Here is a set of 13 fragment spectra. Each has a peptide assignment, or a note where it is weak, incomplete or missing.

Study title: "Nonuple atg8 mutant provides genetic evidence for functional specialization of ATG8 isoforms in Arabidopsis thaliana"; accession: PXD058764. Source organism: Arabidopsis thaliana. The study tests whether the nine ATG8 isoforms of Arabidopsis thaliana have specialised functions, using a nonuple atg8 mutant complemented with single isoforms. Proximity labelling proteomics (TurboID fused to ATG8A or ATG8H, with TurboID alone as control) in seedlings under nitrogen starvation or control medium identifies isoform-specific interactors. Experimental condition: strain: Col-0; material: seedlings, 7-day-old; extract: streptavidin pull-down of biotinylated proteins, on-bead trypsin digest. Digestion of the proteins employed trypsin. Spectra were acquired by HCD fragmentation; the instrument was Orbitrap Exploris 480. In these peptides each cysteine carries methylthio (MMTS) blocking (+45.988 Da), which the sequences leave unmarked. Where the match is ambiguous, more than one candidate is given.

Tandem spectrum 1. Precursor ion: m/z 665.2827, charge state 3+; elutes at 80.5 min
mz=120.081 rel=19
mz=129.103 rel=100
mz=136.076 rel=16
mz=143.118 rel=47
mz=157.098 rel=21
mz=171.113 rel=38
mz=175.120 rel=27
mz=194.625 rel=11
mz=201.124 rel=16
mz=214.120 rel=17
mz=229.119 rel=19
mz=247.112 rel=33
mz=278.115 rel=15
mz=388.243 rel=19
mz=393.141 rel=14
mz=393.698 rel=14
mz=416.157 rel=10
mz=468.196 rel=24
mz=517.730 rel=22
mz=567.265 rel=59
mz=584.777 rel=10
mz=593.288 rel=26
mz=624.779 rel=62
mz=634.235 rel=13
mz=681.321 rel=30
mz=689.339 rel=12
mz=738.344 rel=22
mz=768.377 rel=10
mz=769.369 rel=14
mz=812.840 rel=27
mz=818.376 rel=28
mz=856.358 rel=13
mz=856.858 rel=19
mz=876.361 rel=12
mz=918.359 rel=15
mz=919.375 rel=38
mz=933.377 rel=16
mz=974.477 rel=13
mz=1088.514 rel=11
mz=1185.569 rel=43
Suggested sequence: GVS(-18.01)GSCNIDVVCPEGDGRR
Chance of being right: 85%
Runners-up: none
PTMs: dehydration on S3; Formula: C77H128N26O28S4; Protein's organism: Achromobacter lyticus; Measured neutral mass: 1992.826 Da
Ion assignments: 175.12 is y1 | 388.24 is y3 | 194.63 is y3++ | 689.34 is y6 | 393.70 is y7++ | 468.20 is y8++ | 517.73 is y9++ | 567.27 is y10++ | 624.78 is y11++ | 681.32 is y12++ | 738.34 is y13++ | 812.84 is y14++ | 856.36 is y15++ | 919.38 is y17++ | 157.10 is b2 | 768.38 is y7-H2O | 918.36 is y8-NH3 | 876.36 is y16-NH3++ | 129.10 is a2 | 201.12 is ID-CO internal | 229.12 is ID internal | 856.86 is y15++ isotope

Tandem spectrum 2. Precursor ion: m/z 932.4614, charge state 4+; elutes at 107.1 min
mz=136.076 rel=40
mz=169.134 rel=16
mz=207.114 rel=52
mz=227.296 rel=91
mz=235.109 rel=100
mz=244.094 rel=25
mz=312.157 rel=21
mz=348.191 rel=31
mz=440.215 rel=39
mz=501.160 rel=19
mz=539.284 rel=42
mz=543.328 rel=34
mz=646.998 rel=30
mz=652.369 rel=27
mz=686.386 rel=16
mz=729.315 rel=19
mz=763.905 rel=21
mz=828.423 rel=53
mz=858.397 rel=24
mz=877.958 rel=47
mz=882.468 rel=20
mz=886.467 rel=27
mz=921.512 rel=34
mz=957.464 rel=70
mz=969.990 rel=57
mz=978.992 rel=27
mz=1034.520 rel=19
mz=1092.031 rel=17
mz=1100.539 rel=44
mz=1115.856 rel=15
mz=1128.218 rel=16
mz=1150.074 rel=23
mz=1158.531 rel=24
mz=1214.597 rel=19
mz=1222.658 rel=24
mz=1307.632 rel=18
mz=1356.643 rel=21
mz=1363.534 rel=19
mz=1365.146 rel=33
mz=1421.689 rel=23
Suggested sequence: AYIPVDQVINGEEVDQW(+15.99)VEILDNDRNPIQGGSK
Chance of being right: 40%
Runners-up: none
Measured neutral mass: 3725.816 Da
Ion assignments: 686.39 is y7 | 763.91 is y14++ | 828.42 is y15++ | 877.96 is y16++ | 978.99 is y17++ | 1100.54 is y19++ | 1150.07 is y20++ | 1214.60 is y21++ | 1307.63 is y23++ | 235.11 is b2 | 348.19 is b3 | 886.47 is b8 | 969.99 is y17-H2O++ | 1034.52 is y18-NH3++ | 1092.03 is y19-NH3++ | 207.11 is a2 | 244.09 is DQ internal | 312.16 is PVD internal | 440.22 is PVDQ internal | 539.28 is PVDQV internal | 652.37 is PVDQVI internal | 136.08 is imm Y

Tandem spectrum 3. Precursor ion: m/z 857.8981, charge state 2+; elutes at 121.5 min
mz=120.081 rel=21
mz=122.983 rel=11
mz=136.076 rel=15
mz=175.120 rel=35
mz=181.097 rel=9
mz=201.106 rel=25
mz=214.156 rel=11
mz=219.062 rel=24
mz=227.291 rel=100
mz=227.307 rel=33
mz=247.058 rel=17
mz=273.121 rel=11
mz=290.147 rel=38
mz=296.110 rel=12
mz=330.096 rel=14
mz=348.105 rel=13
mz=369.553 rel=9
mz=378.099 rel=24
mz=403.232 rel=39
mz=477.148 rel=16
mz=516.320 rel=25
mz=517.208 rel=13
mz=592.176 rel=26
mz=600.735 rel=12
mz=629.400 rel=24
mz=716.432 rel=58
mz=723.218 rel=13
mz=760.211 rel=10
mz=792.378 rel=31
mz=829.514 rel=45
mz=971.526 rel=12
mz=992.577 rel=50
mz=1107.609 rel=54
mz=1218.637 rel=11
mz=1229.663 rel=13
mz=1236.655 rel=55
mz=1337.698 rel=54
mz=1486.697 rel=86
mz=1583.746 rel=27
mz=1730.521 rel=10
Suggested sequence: MPCTEDYLSLILN(+0.98)R
Chance of being right: 99%
Runners-up: none
PTMs: deamidation on N13; Formula: C73H119N17O24S3; Protein's organism: Bos taurus; Measured neutral mass: 1713.782 Da
Ion assignments: 175.12 is y1 | 290.15 is y2 | 403.23 is y3 | 516.32 is y4 | 629.40 is y5 | 716.43 is y6 | 829.51 is y7 | 992.58 is y8 | 1107.61 is y9 | 1236.66 is y10 | 1337.70 is y11 | 1486.70 is y12 | 1583.75 is y13 | 792.38 is y13++ | 378.10 is b3 | 723.22 is b6 | 273.12 is y2-NH3 | 1218.64 is y10-H2O | 201.11 is a2 | 219.06 is PC-CO internal | 247.06 is PC internal | 330.10 is PCT-H2O internal | 348.11 is PCT internal | 477.15 is PCTE internal | 592.18 is PCTED internal | 136.08 is imm Y

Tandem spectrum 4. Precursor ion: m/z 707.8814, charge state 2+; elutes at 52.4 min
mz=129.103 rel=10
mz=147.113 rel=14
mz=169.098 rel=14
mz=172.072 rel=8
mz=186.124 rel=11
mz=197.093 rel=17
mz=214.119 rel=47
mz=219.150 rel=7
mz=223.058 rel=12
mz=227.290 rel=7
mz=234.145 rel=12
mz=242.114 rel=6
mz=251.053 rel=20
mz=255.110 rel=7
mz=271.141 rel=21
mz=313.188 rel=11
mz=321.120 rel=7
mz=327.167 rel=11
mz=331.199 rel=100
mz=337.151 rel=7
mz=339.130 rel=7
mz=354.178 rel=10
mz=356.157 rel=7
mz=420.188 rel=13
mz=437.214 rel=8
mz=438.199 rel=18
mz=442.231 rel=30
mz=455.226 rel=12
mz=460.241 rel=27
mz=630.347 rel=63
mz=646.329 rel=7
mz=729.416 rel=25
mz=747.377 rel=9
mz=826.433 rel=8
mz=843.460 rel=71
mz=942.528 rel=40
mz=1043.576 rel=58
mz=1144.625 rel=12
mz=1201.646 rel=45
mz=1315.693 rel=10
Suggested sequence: VNGTTVNVGIQ(+0.98)PSK
Chance of being right: 99%
Runners-up: none
PTMs: deamidation on Q11; Formula: C60H103N17O22; Protein's organism: Arabidopsis thaliana; Measured neutral mass: 1413.748 Da
Ion assignments: 147.11 is y1 | 234.15 is y2 | 331.20 is y3 | 460.24 is y4 | 630.35 is y6 | 729.42 is y7 | 843.46 is y8 | 942.53 is y9 | 1043.58 is y10 | 1144.63 is y11 | 1201.65 is y12 | 1315.69 is y13 | 214.12 is b2 | 271.14 is b3 | 129.10 is y1-H2O | 313.19 is y3-H2O | 442.23 is y4-H2O | 826.43 is y8-NH3 | 197.09 is b2-NH3 | 354.18 is b4-H2O | 455.23 is b5-H2O | 186.12 is a2 | 172.07 is NG internal

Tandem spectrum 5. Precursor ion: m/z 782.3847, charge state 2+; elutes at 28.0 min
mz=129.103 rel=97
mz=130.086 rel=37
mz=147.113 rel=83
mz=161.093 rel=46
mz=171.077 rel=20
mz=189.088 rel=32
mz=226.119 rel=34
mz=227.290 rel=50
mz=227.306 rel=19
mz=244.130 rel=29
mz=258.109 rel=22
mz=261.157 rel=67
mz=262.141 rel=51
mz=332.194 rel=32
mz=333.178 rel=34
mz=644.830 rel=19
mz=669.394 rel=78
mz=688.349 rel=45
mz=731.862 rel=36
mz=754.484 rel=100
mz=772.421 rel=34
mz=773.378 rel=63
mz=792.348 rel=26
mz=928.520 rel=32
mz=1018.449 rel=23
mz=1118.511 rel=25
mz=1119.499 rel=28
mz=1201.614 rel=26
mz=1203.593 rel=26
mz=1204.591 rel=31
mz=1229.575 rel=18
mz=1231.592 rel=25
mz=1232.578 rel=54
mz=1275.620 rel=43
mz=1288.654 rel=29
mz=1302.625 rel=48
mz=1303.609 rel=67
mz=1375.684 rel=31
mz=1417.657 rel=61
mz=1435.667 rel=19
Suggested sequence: TSSSSADRPQ(+0.98)TLANK
Chance of being right: 90%
Runners-up: TSSSSADRPQTLAN(+0.98)K - 10%
Localization is not certain.
PTMs: deamidation on Q10; Formula: C62H106N20O27; Measured neutral mass: 1562.755 Da
Ion assignments (best match): 147.11 is y1 | 261.16 is y2 | 332.19 is y3 | 772.42 is y7 | 928.52 is y8 | 1201.61 is y11 | 1288.65 is y12 | 644.83 is y12++ | 1375.68 is y13 | 688.35 is y13++ | 731.86 is y14++ | 189.09 is b2 | 792.35 is b8 | 1018.45 is b10 | 1119.50 is b11 | 1232.58 is b12 | 1303.61 is b13 | 1417.66 is b14 | 129.10 is y1-H2O | 130.09 is y1-NH3 | 244.13 is y2-NH3 | 171.08 is b2-H2O | 258.11 is b3-H2O | 161.09 is a2 | 1204.59 is a12 | 1275.62 is a13 | 773.38 is p-H2O++

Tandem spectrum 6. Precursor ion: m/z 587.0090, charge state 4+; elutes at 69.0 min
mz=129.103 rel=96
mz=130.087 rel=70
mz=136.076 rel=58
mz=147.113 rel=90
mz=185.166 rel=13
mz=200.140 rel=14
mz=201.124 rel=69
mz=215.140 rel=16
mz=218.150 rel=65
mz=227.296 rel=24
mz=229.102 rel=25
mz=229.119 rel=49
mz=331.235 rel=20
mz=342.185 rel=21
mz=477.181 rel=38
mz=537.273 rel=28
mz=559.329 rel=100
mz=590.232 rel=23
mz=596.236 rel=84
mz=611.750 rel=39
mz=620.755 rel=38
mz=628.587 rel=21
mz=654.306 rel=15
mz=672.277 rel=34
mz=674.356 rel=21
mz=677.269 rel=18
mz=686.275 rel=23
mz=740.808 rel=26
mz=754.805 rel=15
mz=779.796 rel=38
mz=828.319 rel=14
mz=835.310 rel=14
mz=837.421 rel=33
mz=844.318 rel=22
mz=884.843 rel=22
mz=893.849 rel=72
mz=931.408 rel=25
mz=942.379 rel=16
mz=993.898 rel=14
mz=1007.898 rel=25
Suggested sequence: VETGVEQGDTVSMHYDPMIAK with a calcium ion in place of two protons (+37.947 Da); the site is not settled
Chance of being right: 40%
Runners-up: none
Measured neutral mass: 2344.007 Da
Ion assignments: 147.11 is y1 | 218.15 is y2 | 331.24 is y3 | 559.33 is y5 | 674.36 is y6 | 837.42 is y7 | 229.12 is b2 | 754.81 is b14++ | 893.85 is b16++ | 942.38 is b17++ | 1007.90 is b18++ | 129.10 is y1-H2O | 130.09 is y1-NH3 | 200.14 is y2-H2O | 884.84 is b16-H2O++ | 201.12 is a2 | 229.10 is PM internal | 342.19 is PMI internal | 136.08 is imm Y

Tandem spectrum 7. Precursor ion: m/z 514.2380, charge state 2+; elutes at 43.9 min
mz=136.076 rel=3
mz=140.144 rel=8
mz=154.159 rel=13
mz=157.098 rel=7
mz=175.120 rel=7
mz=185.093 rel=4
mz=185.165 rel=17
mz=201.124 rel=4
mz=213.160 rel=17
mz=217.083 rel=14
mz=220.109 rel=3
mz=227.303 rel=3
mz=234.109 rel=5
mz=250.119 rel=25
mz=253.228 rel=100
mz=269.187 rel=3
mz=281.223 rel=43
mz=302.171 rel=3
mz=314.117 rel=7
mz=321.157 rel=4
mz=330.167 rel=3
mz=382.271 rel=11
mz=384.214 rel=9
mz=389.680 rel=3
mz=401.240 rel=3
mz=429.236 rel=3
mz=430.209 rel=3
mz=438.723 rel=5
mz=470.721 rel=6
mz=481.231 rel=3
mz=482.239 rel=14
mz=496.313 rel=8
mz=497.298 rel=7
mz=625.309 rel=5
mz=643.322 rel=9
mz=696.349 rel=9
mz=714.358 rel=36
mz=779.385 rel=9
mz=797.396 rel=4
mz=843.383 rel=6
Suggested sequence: SPM(+15.99)AGT(-18.01)FYR
Chance of being right: 30%
Runners-up: none
Measured neutral mass: 1026.461 Da
Ion assignments: 175.12 is y1 | 625.31 is y5 | 696.35 is y6 | 843.38 is y7 | 470.72 is y8++ | 185.09 is b2 | 321.16 is y2-NH3 | 779.39 is y7-CH4SO | 438.72 is y8-CH4SO++ | 314.12 is b3-H2O | 157.10 is a2 | 482.24 is p-CH4SO++ | 136.08 is imm Y

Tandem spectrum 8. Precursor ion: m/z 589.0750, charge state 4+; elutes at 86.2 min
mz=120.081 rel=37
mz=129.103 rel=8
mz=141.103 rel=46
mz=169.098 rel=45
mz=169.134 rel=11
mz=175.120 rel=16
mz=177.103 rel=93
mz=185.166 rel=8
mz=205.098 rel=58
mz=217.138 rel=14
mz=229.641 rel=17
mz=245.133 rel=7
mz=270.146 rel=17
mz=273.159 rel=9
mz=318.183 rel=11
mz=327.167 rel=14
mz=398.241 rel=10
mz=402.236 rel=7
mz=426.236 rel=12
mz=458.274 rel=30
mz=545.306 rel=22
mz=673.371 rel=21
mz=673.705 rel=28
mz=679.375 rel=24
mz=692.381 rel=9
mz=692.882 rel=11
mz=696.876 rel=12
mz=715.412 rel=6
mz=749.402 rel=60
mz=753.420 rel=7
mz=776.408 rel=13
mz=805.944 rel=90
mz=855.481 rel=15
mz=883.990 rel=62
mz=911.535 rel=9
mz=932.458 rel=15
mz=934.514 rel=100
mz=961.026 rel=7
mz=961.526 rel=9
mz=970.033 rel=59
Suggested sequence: GFLPATGVLNH(+15.99)YRPVAVSPSVR
Chance of being right: 70%
Runners-up: none
Measured neutral mass: 2352.271 Da
Ion assignments: 175.12 is y1 | 458.27 is y4 | 229.64 is y4++ | 545.31 is y5 | 273.16 is y5++ | 715.41 is y7 | 911.54 is y9 | 692.38 is y12++ | 749.40 is y13++ | 805.94 is y14++ | 855.48 is y15++ | 883.99 is y16++ | 934.51 is y17++ | 970.03 is y18++ | 679.38 is y19+++ | 205.10 is b2 | 318.18 is b3 | 961.03 is y18-H2O++ | 961.53 is y18-NH3++ | 177.10 is a2 | 141.10 is PA-CO internal | 169.10 is PA internal | 270.15 is PAT internal | 327.17 is PATG internal | 426.24 is PATGV internal | 120.08 is imm F | 692.88 is y12++ isotope

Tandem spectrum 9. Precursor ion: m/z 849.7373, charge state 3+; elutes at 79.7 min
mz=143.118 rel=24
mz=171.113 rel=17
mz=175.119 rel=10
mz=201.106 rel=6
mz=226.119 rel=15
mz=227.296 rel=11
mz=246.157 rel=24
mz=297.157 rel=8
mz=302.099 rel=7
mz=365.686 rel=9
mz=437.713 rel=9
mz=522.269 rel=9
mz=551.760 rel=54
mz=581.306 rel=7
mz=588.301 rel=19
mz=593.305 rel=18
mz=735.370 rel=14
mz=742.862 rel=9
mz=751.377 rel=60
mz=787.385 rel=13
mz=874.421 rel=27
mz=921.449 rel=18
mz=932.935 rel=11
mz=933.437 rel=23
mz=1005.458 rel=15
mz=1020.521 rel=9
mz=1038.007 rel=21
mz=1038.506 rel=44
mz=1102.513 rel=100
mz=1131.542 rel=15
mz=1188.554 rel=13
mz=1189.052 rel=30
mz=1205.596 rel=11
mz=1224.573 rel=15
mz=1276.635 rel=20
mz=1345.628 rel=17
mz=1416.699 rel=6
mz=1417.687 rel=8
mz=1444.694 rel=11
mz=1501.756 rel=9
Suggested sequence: VANGEPLPLSQSEVPMSGHAFEAR and an aluminium ion in place of three protons (+23.958 Da), position not fixed by the fragments
Chance of being right: 40%
Runners-up: none
Measured neutral mass: 2546.190 Da
Ion assignments: 175.12 is y1 | 246.16 is y2 | 522.27 is y4 | 593.31 is y5 | 297.16 is y5++ | 365.69 is y6++ | 787.39 is y7 | 874.42 is y8 | 437.71 is y8++ | 1005.46 is y9 | 1102.51 is y10 | 551.76 is y10++ | 1189.05 is y22++ | 1224.57 is y23++ | 171.11 is b2 | 143.12 is a2

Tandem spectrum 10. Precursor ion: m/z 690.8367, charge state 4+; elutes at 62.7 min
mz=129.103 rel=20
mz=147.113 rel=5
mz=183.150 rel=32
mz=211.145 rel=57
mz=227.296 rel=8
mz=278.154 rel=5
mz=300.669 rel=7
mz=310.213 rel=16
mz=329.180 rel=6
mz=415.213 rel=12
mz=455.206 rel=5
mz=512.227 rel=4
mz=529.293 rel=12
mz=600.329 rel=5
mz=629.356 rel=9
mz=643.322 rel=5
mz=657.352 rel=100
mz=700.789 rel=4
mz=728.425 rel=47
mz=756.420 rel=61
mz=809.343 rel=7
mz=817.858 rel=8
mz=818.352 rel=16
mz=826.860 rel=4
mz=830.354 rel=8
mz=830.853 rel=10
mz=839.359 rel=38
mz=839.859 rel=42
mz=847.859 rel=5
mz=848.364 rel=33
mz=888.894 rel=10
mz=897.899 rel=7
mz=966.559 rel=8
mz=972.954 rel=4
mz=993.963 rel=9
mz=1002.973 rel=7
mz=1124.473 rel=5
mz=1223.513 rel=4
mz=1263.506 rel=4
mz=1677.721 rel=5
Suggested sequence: no confident match
Measured neutral mass: 2759.318 Da

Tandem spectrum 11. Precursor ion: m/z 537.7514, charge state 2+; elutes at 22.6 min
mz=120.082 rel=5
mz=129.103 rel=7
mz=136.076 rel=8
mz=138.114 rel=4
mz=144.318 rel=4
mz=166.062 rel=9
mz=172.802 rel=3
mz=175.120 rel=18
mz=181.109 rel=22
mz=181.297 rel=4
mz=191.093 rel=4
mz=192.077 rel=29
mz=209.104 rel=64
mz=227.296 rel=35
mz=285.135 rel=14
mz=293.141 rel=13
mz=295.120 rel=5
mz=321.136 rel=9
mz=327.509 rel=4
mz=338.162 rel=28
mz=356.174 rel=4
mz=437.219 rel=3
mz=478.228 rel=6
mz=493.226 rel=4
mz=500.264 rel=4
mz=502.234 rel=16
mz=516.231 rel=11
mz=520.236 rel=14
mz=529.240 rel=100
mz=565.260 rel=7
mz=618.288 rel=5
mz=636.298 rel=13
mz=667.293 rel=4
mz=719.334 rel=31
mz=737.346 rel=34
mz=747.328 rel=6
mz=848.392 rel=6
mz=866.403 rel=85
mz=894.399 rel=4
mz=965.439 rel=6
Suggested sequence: AHFT(-18.01)ASSSER
Chance of being right: 85%
Runners-up: none
PTMs: dehydration on T4; Formula: C45H67N15O16; Protein's organism: Arabidopsis thaliana; Measured neutral mass: 1073.488 Da
Ion assignments: 175.12 is y1 | 478.23 is y4 | 565.26 is y5 | 636.30 is y6 | 719.33 is y7 | 866.40 is y8 | 502.23 is y9++ | 209.10 is b2 | 356.17 is b3 | 618.29 is y6-H2O | 848.39 is y8-H2O | 493.23 is y9-H2O++ | 191.09 is b2-H2O | 338.16 is b3-H2O | 181.11 is a2 | 529.24 is p-NH3++ | 285.14 is HF internal | 120.08 is imm F

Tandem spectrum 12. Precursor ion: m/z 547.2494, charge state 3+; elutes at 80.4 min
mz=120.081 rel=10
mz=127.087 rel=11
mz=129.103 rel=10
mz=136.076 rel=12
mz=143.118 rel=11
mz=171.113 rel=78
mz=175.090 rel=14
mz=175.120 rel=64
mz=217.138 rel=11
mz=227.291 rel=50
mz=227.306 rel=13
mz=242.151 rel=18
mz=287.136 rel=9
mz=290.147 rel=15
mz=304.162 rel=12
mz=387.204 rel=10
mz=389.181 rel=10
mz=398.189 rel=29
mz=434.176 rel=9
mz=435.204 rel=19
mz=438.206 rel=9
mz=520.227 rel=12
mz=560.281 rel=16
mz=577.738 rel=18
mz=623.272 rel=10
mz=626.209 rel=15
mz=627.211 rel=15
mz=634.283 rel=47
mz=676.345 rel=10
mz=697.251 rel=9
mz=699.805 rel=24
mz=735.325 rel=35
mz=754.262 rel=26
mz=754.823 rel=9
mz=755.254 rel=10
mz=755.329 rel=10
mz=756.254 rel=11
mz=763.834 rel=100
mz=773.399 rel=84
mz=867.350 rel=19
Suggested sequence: LGAMLDEDPQLMER, carrying a sodium ion in place of a proton (+21.982 Da) at an undetermined site
Chance of being right: 90%
Runners-up: none
Protein's organism: Arabidopsis thaliana; Measured neutral mass: 1638.726 Da
Ion assignments: 175.12 is y1 | 304.16 is y2 | 435.20 is y3 | 676.35 is y5 | 773.40 is y6 | 387.20 is y6++ | 520.23 is y8++ | 577.74 is y9++ | 634.28 is y10++ | 699.81 is y11++ | 735.33 is y12++ | 763.83 is y13++ | 171.11 is b2 | 242.15 is b3 | 867.35 is b8 | 287.14 is y2-NH3 | 754.82 is y13-H2O++ | 755.33 is y13-NH3++ | 143.12 is a2

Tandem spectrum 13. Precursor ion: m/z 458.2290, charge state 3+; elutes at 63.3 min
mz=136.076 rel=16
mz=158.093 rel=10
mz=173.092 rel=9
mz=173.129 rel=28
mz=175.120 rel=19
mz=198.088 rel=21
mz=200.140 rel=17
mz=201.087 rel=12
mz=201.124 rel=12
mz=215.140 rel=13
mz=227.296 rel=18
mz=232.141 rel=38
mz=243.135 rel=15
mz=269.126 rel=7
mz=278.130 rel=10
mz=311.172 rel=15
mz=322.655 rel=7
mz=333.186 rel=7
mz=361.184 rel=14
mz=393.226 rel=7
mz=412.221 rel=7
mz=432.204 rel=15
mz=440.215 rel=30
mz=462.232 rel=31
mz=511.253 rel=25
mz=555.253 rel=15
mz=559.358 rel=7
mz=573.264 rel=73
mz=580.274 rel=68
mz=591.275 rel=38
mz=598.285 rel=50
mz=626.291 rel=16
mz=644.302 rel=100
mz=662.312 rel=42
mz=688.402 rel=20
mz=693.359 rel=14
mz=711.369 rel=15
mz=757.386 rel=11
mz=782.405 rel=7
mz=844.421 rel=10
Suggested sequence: QSLEASLAE(-18.01)TEGR
Chance of being right: 60%
Runners-up: QSLEAS(-18.01)LAETEGR - 25%
Localization is not certain.
Measured neutral mass: 1371.665 Da
Ion assignments (best match): 175.12 is y1 | 232.14 is y2 | 361.18 is y3 | 462.23 is y4 | 573.26 is y5 | 644.30 is y6 | 322.66 is y6++ | 757.39 is y7 | 844.42 is y8 | 158.09 is y1-NH3 | 555.25 is y5-H2O | 278.13 is y5-H2O++ | 626.29 is y6-H2O | 198.09 is b2-H2O | 311.17 is b3-H2O | 440.22 is b4-H2O | 511.25 is b5-H2O | 598.29 is b6-H2O | 711.37 is b7-H2O | 782.41 is b8-H2O | 173.09 is EA-CO internal | 173.13 is SL-CO internal | 201.09 is EA internal | 201.12 is SL internal | 215.14 is LE-CO internal | 243.14 is LE internal